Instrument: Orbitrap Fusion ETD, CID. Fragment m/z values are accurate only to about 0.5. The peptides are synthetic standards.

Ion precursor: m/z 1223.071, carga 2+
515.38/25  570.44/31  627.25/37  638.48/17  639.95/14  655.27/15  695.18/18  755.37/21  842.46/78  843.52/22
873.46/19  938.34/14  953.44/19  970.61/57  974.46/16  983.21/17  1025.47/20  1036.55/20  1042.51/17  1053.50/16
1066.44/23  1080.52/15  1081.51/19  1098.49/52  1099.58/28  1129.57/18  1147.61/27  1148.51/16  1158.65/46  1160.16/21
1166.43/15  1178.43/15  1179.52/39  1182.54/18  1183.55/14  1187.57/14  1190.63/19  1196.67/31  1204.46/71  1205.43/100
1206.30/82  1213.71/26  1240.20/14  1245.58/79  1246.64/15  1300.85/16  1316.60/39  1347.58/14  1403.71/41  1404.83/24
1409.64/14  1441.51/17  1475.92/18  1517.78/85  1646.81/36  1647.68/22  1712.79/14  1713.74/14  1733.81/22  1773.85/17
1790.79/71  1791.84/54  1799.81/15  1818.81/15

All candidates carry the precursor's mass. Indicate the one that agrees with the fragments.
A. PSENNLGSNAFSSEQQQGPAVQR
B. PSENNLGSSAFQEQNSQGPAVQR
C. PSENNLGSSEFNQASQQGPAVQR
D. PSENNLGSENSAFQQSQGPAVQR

Selected: D, PSENNLGSENSAFQQSQGPAVQR.

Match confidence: confident
Annotation: 570.44 -> y_5, 627.25 -> y_6, 655.27 -> b_6, 695.18 -> b_7-NH3, 755.37 -> y_7, 842.46 -> y_8, 843.52 -> y_8+i, 953.44 -> y_9-NH3, 970.61 -> y_9, 1025.47 -> b_10-NH3, 1042.51 -> b_10, 1066.44 -> y_20²⁺, 1080.52 -> y_10-H2O, 1081.51 -> y_10-NH3, 1098.49 -> y_10, 1099.58 -> y_10+i, 1129.57 -> b_11, 1182.54 -> b_12-H2O, 1183.55 -> b_12-H2O+i, 1245.58 -> y_11, 1246.64 -> y_11+i, 1316.60 -> y_12, 1347.58 -> b_13, 1403.71 -> y_13, 1404.83 -> y_13+i, 1517.78 -> y_14, 1646.81 -> y_15, 1647.68 -> y_15+i, 1733.81 -> y_16, 1773.85 -> y_17-NH3, 1790.79 -> y_17, 1791.84 -> y_17+i, 1818.81 -> b_17